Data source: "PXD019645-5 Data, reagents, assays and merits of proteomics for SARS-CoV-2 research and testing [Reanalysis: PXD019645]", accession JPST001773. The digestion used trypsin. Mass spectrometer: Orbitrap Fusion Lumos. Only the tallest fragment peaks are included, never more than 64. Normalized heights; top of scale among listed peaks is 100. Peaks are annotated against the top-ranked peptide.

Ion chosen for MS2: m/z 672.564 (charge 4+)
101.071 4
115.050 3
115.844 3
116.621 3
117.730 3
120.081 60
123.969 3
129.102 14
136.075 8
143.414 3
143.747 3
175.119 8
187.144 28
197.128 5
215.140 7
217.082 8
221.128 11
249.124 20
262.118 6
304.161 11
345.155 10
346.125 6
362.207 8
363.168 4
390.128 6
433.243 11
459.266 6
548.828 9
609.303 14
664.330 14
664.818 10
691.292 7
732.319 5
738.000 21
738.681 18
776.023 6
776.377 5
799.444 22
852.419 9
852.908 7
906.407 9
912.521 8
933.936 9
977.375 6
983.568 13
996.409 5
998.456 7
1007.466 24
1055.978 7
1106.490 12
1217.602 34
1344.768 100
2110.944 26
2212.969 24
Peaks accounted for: 175.12 = y1, 304.16 = y2, 691.29 = y5, 906.41 = y7, 1007.47 = y8, 1217.60 = y10, 609.30 = y10++, 852.42 = y14++, 933.94 = y15++, 998.46 = y16++, 2110.94 = y17, 1055.98 = y17++, 1106.49 = y18++, 738.00 = y18+++, 115.05 = b2, 262.12 = b3, 363.17 = b4, 664.33 = y11-H2O++, 664.82 = y11-NH3++, 345.16 = b4-H2O, 187.14 = TI-CO internal, 197.13 = TI-H2O internal, 215.14 = TI internal, 217.08 = TD internal, 221.13 = FT-CO internal, 249.12 = FT internal, 346.13 = TDE internal, 362.21 = FTI internal, 101.07 = immonium Q, 120.08 = immonium F, 136.08 = immonium Y
Peptide: GGFTITDEYDDKQPLTSKEEEER (prob. 99%)
Share of listed intensity explained: 59%
Backbone bonds with an ion: 14 of 22